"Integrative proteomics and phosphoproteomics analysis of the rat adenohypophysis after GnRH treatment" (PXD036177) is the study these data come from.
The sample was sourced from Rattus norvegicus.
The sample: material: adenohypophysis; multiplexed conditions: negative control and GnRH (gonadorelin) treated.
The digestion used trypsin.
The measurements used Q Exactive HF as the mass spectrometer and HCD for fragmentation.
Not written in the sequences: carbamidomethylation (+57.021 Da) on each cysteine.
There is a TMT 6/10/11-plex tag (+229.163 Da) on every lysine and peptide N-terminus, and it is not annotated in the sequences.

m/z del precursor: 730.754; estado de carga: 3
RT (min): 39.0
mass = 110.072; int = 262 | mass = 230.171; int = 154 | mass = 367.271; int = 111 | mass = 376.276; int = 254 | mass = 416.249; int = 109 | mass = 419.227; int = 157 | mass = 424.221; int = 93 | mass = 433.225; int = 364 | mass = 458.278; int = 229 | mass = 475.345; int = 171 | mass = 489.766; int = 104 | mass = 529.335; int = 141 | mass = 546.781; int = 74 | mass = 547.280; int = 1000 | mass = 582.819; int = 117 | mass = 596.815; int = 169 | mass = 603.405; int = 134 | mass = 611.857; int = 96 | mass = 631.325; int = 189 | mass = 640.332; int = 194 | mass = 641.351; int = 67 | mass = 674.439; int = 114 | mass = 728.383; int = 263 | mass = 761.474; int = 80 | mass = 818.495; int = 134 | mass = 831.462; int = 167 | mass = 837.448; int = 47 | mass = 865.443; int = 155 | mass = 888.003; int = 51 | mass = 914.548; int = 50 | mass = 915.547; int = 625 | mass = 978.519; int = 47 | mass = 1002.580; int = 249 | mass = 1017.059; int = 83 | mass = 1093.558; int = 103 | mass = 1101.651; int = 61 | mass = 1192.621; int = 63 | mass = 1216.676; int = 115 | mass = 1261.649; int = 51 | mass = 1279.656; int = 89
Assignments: 376.276 (y1+), 367.271 (y2++), 611.857 (y7++), 831.462 (y11++), 888.003 (y12++), 416.249 (b1+), 529.335 (b2+), 230.171 (cleaved tag)
Sequence: WLPVQDSGTEDKK
Probability: 0.90
Modified residues: only the fixed ones; Formula: C90[13C]12H163N20[15N]3O29; Backbone bonds with an ion: 5 of 12; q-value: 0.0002; Species: Rattus norvegicus; Measured neutral mass: 2189.240 Da; Residues whose order the peaks leave open: P3-D6, S7-D11